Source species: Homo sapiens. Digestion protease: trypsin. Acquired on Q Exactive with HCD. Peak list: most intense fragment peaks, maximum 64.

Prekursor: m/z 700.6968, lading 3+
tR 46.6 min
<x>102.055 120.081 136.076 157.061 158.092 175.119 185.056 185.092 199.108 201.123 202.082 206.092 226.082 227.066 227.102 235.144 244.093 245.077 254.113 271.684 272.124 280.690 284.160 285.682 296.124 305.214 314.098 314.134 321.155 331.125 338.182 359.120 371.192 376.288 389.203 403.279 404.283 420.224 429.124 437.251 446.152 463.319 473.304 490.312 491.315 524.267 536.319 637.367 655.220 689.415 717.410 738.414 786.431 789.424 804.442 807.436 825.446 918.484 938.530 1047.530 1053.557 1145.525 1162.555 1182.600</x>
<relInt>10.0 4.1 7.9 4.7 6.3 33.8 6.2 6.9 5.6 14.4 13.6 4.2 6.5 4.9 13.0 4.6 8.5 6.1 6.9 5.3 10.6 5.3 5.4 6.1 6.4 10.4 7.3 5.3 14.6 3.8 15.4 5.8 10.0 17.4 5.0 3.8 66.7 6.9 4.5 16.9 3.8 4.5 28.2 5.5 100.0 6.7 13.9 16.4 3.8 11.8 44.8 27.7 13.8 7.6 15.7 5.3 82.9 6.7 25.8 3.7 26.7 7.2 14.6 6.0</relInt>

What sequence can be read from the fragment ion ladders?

A precursor at m/z 700.6968 with charge 3+ means a neutral mass of 2099.069 Da.

y-ion ladder, read starting at the C-terminus, from H2O plus a proton (19.018):
y1 175.119: +156.101 = R
y2 338.182: +163.063 = Y
y3 437.251: +99.069 = V
y4 536.319: +99.068 = V
y5 637.367: +101.048 = T
y6 738.414: +101.047 = T
y7 825.446: +87.032 = S
y8 938.530: +113.084 = L/I
y9 1053.557: +115.027 = D
y10 1182.600: +129.043 = E
Beyond the last y ion, up to the whole peptide (MH+): 917.48 = a gap (residues unknown)

b series read N-terminus first; origin at a proton (1.007):
b1 404.283: +403.276 = V with the terminal +304.21
b2 491.315: +87.032 = S
b4 717.410: +226.095 = maybe E + P; order not shown
b5 804.442: +87.032 = S
b6 918.484: +114.042 = N
b7 1047.530: +129.046 = E
b8 1162.555: +115.025 = D

Putting the steps together: [+304.2071]-VS{226.095}SNEDLSTTVVYR. This is not a full sequence. Read L as L or I.

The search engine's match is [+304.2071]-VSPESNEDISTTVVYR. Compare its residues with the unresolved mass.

- PE: calculated 226.095, observed 226.095
Peptide mass: 2099.071 Da (calculated).

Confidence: firm, 99%
Marked peaks: y1 = 175.119, y2 = 338.182, y3 = 437.251, y4 = 536.319, y5 = 637.367, y6 = 738.414, y7 = 825.446, y8 = 938.530, y9 = 1053.557, y10 = 1182.600, b1 = 404.283, b2 = 491.315, b4 = 717.410, b5 = 804.442, b6 = 918.484, b7 = 1047.530, b8 = 1162.555, y1-NH3 = 158.092, y2-NH3 = 321.155, y3-NH3 = 420.224, y7-H2O = 807.436, b2-H2O = 473.304, b5-H2O = 786.431, b8-NH3 = 1145.525, a1 = 376.288, a2 = 463.319, a4 = 689.415, internal-SP = 185.092, internal-PE-CO = 199.108, internal-IS = 201.123, internal-SN = 202.082, internal-NE-H2O = 226.082, internal-ED-H2O = 227.066, internal-PE = 227.102, internal-NE = 244.093, internal-ED = 245.077, internal-SPE-H2O = 296.124, internal-SPE = 314.134, internal-ESN = 331.125, internal-NED = 359.120, internal-STTV = 389.203, internal-SNED = 446.152, E immonium = 102.055, Y immonium = 136.076, tag ion = 305.214